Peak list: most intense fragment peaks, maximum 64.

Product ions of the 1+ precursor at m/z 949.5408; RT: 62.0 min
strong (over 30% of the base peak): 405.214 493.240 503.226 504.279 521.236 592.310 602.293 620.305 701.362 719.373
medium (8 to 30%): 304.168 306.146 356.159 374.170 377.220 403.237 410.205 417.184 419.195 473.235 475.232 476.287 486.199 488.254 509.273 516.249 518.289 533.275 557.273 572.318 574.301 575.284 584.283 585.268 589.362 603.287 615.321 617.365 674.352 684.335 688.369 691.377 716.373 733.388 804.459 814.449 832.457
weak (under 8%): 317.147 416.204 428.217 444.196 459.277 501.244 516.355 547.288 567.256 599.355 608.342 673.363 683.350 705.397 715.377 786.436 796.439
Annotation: 317.15 = b3 | 374.17 = b4 | 521.24 = b5 | 620.31 = b6 | 719.37 = b7 | 832.46 = b8 | 356.16 = b4-H2O | 503.23 = b5-H2O | 602.29 = b6-H2O | 701.36 = b7-H2O | 814.45 = b8-H2O | 493.24 = a5 | 592.31 = a6 | 691.38 = a7 | 804.46 = a8 | 304.17 = GFV internal | 306.15 = TGF internal | 403.24 = GFVV internal | 405.21 = TGFV internal | 603.29 = b6-H2O isotope
Candidate sequences:
1. SQTGFVVLV (0.95)
Mods: none
Molecular formula: C44H72N10O13
Share of listed intensity explained: 58%
Bond coverage: 6 of 8
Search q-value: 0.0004
From protein: Chitinase-3-like protein 1 (CHI3L1, P36222)
Residues: 6-14
Observed mass: 948.534 Da
Order not fixed by the main ion series: S1-T3

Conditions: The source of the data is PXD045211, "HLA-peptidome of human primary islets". Sample from Homo sapiens. The samples were not digested with a protease. What were the spectra measured on? timsTOF SCP.